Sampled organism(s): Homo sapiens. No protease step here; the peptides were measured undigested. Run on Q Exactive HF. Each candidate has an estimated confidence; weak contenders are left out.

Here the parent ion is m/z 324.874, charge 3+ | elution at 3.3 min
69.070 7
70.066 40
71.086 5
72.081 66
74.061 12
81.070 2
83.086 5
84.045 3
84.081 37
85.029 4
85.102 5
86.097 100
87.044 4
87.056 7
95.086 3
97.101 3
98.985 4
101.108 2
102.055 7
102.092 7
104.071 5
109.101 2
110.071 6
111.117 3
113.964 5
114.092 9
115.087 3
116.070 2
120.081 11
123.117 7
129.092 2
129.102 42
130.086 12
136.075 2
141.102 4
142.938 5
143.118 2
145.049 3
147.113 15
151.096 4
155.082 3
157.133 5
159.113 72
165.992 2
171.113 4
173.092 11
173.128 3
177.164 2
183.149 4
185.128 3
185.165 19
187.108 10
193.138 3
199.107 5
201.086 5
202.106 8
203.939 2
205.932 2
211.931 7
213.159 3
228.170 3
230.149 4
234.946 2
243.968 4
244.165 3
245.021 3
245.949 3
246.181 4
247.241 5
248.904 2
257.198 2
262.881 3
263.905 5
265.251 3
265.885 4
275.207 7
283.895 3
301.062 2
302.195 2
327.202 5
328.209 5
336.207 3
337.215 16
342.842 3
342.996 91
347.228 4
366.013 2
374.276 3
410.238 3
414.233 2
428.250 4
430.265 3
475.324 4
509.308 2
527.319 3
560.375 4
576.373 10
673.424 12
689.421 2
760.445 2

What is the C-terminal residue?
That is lysine (K).

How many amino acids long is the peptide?
It contains 9 residues.

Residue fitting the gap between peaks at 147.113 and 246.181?
The distance between the peaks is 99.068, which fits the residue mass of valine (V), 99.068.

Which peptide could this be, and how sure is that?
LVSDIKAVK
Confidence: 99%
Runners-up: none found

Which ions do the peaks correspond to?
147.113 is y1 | 74.061 is y1++ | 246.181 is y2 | 159.113 is y3++ | 673.424 is y6 | 337.215 is y6++ | 430.265 is y8++ | 213.159 is b2 | 129.102 is y1-H2O | 130.086 is y1-NH3 | 228.170 is y2-H2O | 328.209 is y6-H2O++ | 185.165 is a2 | 428.250 is internal-DIKA | 72.081 is V immonium | 84.081 is K-NH3 immonium | 86.097 is L/I immonium | 101.108 is K immonium